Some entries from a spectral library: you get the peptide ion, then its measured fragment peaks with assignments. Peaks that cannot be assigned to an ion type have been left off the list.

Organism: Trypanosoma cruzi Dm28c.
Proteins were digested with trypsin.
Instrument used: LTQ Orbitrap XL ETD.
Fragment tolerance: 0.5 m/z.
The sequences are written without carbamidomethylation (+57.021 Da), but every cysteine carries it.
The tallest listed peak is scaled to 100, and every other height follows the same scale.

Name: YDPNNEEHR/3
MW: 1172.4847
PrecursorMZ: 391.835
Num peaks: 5
251.08 8 a2
279.09 18 b2
312.22 2 y2
448.34 100 y7^2+
505.87 9 y8^2+
Confidence: very likely, 90%

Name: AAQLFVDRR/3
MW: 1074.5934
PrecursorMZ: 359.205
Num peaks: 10
115.12 2 a2
143.01 5 b2
175.19 5 y1
271.11 4 b3
273.32 4 y4^2+
331.25 9 y2
403.48 25 y6^2+
458.75 15 y7-NH3^2+ or y7-H2O^2+
467.54 100 y7^2+
503.05 17 y8^2+
Confidence: near certain, 99%

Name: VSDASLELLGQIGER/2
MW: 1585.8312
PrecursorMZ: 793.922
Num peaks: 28
361.26 18 y3
442.30 5 b5-H2O
474.27 17 y4
585.27 9 y5-NH3
602.40 25 y5
603.32 6 y5 isotope
659.36 100 y6
660.31 15 y6 isotope
702.25 9 b7
755.50 5 y7-NH3
772.46 7 y7
815.41 10 b8
885.51 29 y8
886.47 6 y8 isotope
910.53 16 b9-H2O
911.54 5 b9-H2O isotope
928.42 33 b9
929.49 9 b9 isotope
985.48 11 b10
986.34 7 b10 isotope
1014.57 20 y9
1015.61 8 y9 isotope
1113.66 9 b11
1226.67 14 b12
1227.69 10 b12 isotope
1283.62 6 b13
1412.61 8 b14
1413.65 8 b14 isotope
Confidence: near certain, 99%

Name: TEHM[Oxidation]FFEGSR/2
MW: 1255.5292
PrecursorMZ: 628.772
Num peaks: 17
319.14 6 y3
350.03 3 b3-H2O
368.09 10 b3
369.23 2 b3 isotope
448.16 4 y4
513.82 100 y8^2+
569.42 10 y9-H2O^2+
595.25 12 y5
662.19 3 b5
742.34 32 y6
743.39 12 y6 isotope
809.33 3 b6
889.34 23 y7
890.40 8 y7 isotope
938.36 4 b7
1026.45 6 y8
1027.63 2 y8 isotope
Confidence: near certain, 99%

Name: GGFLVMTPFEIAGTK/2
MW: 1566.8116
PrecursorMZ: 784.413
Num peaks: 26
347.30 11 a4
375.21 19 b4
446.33 19 a5
474.33 27 b5
475.50 6 b5 isotope
577.35 11 a6
587.46 8 b6-H2O
605.41 28 b6
606.47 6 b6 isotope
645.01 14 y12-H2O^2+
688.31 33 b7-H2O
689.40 13 b7-H2O isotope
706.31 27 b7
707.45 8 b7 isotope
844.55 4 y8-H2O
862.49 96 y8
863.51 32 y8 isotope
963.55 100 y9
964.53 29 y9 isotope
1076.56 26 y10-H2O
1077.61 12 y10-H2O isotope
1094.58 92 y10
1095.57 39 y10 isotope
1192.74 4 b11
1193.59 28 y11
1194.61 10 y11 isotope
Confidence: near certain, 99%

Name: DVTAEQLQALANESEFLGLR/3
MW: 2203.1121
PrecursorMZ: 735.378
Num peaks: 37
345.17 66 y3
369.14 11 b4-H2O
458.25 34 y4
516.22 15 b5
532.82 16 y9^2+
605.32 60 y5
606.43 17 y5 isotope
624.83 16 y11^2+
644.28 15 b6
660.42 17 y12^2+
692.46 43 b13^2+
757.37 23 b7
758.33 10 b7 isotope
800.62 18 b15^2+
821.42 100 y7
822.47 32 y7 isotope
874.22 40 b16^2+
885.47 28 b8
886.45 9 b8 isotope
909.66 21 y16^2+
930.68 30 b17^2+
944.84 16 y17^2+
956.44 38 b9
957.50 26 b9 isotope
995.74 55 y18^2+
1015.60 26 b19^2+
1064.54 26 y9
1065.58 19 y9 isotope
1069.52 35 b10
1070.54 19 b10 isotope
1118.53 12 y10-NH3
1119.50 10 y10-NH3 isotope
1135.59 21 y10
1136.52 11 y10 isotope
1140.55 28 b11
1141.49 14 b11 isotope
1383.65 10 b13
Confidence: near certain, 99%